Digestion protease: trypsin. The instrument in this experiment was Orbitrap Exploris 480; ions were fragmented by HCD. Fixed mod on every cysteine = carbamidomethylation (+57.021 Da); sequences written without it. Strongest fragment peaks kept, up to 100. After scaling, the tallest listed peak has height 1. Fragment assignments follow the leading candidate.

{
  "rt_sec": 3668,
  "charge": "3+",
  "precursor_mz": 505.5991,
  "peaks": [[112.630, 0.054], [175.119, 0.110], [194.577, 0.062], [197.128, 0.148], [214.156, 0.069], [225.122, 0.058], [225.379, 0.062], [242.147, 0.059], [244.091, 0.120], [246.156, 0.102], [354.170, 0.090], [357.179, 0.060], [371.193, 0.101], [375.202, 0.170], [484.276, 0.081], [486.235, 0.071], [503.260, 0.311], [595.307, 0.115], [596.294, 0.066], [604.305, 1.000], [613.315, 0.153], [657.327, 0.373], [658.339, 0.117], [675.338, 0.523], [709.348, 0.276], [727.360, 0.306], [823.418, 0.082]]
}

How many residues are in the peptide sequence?
Number of residues: 13.

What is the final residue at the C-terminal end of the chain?
The residue is arginine (R).

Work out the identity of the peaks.
604.305 (y5) | 675.338 (y6) | 657.327 (y6-18) | 503.260 (y4) | 727.360 (b6) | 709.348 (b6-18) | 375.202 (y3) | 613.315 (b5) | 244.091 (EN internal) | 595.307 (b5-18) | 175.119 (y1) | 246.156 (y2) | 371.193 (b3) | 354.170 (b3-17) | 823.418 (b7-17) | 484.276 (b4) | 486.235 (y4-17) | 214.156 (a2) | 596.294 (b5-17) | 357.179 (LEN internal) | 242.147 (b2) | 225.122 (b2-17)

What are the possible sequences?
QLELENLATQEAR
Confidence: very strong

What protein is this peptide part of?
Tyrosine-protein phosphatase non-receptor type 1 (Ptpn1, P20417), residues 157 to 169.

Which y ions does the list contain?
y1, y2, y3, y4, y5 and y6.